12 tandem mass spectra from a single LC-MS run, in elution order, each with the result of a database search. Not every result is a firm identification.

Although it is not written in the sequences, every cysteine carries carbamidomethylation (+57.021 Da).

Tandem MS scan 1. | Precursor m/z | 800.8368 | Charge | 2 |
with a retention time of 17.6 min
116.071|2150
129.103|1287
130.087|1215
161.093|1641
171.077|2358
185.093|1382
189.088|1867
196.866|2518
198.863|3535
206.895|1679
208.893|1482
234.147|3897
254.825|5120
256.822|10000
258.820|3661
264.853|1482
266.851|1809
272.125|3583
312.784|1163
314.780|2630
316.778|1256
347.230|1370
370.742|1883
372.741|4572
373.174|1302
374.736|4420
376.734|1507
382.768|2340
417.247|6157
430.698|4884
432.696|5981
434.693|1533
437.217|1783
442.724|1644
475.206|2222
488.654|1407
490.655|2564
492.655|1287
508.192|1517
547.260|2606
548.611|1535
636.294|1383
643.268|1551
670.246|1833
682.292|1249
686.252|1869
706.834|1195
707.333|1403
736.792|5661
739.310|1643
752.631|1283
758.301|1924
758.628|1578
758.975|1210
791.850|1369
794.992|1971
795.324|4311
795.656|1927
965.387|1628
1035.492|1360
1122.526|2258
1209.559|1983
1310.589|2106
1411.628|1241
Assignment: none found
Neutral mass: 1599.659 Da

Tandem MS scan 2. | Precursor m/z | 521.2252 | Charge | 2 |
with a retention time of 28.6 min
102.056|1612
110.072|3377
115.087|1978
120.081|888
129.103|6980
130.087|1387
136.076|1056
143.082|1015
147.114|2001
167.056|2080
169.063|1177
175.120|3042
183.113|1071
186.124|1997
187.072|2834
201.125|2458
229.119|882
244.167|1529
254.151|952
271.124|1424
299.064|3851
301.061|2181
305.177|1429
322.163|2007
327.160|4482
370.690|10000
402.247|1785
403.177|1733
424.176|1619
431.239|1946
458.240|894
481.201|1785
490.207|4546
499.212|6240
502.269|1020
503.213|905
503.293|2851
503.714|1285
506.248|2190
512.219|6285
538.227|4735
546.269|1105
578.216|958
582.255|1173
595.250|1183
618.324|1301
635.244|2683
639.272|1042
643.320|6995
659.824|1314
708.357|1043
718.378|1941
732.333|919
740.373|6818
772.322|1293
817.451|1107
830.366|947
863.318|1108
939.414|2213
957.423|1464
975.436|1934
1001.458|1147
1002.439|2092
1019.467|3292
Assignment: unassigned
Neutral mass: 1040.436 Da

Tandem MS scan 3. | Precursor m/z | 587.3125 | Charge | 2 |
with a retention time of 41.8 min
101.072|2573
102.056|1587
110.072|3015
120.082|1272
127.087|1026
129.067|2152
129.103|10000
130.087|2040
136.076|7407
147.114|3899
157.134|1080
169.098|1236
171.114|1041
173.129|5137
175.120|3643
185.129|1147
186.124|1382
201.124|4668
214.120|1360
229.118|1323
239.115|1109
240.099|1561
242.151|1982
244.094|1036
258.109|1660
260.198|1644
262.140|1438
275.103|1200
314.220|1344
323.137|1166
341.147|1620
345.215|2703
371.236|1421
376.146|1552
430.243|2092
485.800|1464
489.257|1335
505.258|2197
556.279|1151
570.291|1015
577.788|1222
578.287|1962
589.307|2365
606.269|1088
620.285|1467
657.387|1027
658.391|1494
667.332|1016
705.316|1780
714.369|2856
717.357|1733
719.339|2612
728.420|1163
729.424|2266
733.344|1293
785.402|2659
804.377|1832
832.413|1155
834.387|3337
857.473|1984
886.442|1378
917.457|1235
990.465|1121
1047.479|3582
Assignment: QQTVEVLNDK
Assignment confidence: fair, 65%
Neutral mass: 1172.610 Da
Matched peaks: [(129.103, "y_1-18"), (147.114, "y_1"), (101.072, "a_1"), (130.087, "y_1-17"), (341.147, "b_3-17"), (102.056, "immonium E"), (240.099, "b_2-17"), (262.140, "y_2"), (489.257, "y_4"), (239.115, "b_2-18"), (667.332, "b_6-18")]

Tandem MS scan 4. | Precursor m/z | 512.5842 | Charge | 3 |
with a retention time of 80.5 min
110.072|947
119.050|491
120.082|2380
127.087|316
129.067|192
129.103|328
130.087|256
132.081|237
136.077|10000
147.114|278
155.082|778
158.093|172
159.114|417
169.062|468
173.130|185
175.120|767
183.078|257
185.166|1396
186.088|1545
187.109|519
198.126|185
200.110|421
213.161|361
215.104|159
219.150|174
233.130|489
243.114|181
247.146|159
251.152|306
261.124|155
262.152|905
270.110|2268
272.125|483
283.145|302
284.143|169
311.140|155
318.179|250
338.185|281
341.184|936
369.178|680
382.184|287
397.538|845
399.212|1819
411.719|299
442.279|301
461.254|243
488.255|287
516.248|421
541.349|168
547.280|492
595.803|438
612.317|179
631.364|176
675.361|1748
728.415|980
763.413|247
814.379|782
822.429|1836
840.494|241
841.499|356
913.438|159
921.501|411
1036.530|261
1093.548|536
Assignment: none found
Neutral mass: 1534.731 Da

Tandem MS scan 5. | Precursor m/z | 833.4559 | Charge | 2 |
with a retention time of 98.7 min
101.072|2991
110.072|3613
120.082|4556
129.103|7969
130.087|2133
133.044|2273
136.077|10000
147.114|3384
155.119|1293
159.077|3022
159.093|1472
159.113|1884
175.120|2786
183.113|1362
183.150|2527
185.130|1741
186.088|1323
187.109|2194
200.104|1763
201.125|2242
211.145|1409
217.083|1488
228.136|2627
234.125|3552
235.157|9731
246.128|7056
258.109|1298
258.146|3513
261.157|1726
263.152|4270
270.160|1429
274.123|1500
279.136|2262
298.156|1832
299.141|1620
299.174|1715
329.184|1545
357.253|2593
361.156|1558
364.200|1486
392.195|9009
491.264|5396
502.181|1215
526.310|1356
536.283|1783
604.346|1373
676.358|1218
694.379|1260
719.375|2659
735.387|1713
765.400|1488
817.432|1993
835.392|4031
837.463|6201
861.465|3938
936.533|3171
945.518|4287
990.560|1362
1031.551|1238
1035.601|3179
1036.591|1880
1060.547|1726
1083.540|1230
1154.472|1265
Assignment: unassigned
Neutral mass: 1664.897 Da

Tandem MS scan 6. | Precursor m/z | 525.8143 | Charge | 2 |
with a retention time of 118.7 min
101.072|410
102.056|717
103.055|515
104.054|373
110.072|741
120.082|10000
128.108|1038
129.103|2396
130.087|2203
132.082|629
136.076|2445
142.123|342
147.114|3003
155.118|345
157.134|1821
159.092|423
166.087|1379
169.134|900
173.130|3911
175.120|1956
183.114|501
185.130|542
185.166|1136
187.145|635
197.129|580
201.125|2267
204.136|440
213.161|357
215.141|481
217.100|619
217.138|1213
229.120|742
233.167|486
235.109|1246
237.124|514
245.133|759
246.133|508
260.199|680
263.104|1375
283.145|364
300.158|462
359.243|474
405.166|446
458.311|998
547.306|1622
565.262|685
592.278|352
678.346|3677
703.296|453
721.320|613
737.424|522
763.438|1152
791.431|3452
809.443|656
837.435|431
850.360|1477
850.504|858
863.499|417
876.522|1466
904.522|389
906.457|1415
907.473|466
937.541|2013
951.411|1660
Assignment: unknown
Neutral mass: 1049.614 Da

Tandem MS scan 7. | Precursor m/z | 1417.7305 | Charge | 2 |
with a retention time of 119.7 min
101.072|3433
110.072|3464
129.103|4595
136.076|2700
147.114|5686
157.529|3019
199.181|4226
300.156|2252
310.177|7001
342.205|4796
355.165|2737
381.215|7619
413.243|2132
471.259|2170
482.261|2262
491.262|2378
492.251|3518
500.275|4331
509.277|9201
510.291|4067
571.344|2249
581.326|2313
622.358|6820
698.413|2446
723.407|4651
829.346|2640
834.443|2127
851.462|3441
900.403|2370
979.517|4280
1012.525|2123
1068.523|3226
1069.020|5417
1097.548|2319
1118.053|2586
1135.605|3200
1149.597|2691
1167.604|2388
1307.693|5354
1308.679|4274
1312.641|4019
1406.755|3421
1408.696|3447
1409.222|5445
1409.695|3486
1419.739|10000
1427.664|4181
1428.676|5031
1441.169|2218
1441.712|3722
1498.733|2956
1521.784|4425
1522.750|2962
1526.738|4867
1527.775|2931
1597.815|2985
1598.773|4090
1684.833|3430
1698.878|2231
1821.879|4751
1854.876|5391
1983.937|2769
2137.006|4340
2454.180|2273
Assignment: no reliable match
Neutral mass: 2833.446 Da
Several fragments fit a peptide of similar m/z: LLDASVVGQEHYDVATGVQQTLQAYK, 2+, precursor 1417.23. Ions: y_1 147.114, y_2 310.177, b_3 342.205, y_3 381.215, b_5 500.275, y_5 622.358, b_7 698.413, y_6 723.407, y_7 851.462, y_8 979.517, b_10 1012.525, y_10 1135.605, b_11 1149.597, y_12 1307.693, y_13 1406.755, y_14 1521.784, b_14 1526.738

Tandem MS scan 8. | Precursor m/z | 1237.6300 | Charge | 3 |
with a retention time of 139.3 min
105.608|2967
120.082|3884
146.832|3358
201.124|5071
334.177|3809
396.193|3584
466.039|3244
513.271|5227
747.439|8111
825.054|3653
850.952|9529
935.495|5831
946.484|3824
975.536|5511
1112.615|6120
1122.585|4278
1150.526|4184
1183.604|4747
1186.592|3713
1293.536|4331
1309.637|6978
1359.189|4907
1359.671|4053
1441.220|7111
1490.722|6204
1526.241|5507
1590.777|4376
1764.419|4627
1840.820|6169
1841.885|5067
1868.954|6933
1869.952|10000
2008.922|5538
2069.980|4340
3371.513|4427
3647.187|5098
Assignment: none found
Neutral mass: 3709.868 Da

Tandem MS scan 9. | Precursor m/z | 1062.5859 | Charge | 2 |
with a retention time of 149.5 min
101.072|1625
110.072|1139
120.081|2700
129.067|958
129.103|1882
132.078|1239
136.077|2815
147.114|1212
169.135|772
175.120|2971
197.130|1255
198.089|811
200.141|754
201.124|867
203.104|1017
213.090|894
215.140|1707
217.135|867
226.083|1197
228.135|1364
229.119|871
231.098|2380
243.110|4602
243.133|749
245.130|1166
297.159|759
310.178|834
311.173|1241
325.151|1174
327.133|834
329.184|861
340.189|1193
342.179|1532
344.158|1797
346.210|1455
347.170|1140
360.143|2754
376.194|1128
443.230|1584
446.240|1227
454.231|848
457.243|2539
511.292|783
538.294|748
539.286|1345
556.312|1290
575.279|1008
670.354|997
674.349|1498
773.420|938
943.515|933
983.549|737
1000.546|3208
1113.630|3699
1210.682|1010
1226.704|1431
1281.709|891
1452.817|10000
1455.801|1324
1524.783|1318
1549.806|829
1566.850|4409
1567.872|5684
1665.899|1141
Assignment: no peptide assigned
Neutral mass: 2123.157 Da
Several fragments fit a peptide of similar m/z: LTNQVNPEILGGLVVEVGDR, 2+, precursor 1061.59. Ions: y_1 175.120, b_2 215.140, b_3 329.184, y_3 347.170, b_4 457.243, b_5 556.312, y_5 575.279, b_6 670.354, y_6 674.349, y_7 773.420, y_9 943.515, y_10 1000.546, y_11 1113.630, y_12 1226.704, y_15 1566.850

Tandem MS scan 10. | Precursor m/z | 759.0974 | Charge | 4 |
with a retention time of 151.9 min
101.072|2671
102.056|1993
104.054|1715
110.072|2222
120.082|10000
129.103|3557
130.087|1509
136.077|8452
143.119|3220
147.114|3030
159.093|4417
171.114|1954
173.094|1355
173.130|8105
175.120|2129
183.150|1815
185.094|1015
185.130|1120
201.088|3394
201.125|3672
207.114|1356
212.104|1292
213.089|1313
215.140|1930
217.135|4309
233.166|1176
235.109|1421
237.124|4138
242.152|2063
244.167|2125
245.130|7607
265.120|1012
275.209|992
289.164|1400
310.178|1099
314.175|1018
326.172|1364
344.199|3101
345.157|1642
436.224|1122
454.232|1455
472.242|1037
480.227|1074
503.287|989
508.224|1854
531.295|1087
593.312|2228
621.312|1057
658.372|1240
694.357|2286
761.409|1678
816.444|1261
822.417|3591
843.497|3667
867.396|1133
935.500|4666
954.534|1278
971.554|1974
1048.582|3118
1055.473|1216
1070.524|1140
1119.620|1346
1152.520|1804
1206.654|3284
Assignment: no peptide assigned
Neutral mass: 3032.360 Da

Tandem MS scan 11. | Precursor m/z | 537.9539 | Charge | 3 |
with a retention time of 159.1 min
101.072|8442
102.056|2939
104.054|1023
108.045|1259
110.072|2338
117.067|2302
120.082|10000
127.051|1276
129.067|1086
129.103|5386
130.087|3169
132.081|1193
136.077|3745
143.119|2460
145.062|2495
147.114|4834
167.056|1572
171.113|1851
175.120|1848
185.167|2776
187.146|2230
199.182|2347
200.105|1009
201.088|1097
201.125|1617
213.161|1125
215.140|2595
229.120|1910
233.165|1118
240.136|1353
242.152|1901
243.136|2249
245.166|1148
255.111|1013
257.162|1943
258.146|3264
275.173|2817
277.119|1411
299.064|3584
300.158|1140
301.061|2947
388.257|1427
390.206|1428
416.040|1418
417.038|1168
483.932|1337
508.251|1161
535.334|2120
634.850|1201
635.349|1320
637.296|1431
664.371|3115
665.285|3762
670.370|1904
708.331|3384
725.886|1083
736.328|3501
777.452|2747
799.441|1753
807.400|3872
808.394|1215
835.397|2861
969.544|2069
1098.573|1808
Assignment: no confident match
Neutral mass: 1610.840 Da

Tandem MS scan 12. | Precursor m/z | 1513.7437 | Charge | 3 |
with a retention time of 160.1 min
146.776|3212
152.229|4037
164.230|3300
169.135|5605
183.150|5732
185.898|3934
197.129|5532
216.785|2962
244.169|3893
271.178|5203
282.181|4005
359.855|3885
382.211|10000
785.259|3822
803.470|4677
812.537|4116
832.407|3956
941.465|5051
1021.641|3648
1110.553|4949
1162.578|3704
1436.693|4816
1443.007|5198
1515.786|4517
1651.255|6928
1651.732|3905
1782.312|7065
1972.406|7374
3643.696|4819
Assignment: none found
Neutral mass: 4538.209 Da

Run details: Species of origin: Candida albicans. The study examines how loss of the main mitochondrial RNA-degrading complex (mtEXO) changes the mitochondrial proteome of Candida albicans. Proteins from mitochondria isolated from mutant and control strains were compared by LC-MS/MS. The sample: material: isolated mitochondria; extract: FASP trypsin digest. Proteins were cut into peptides with trypsin. MS instrument: LTQ Orbitrap Elite | fragmentation: HCD.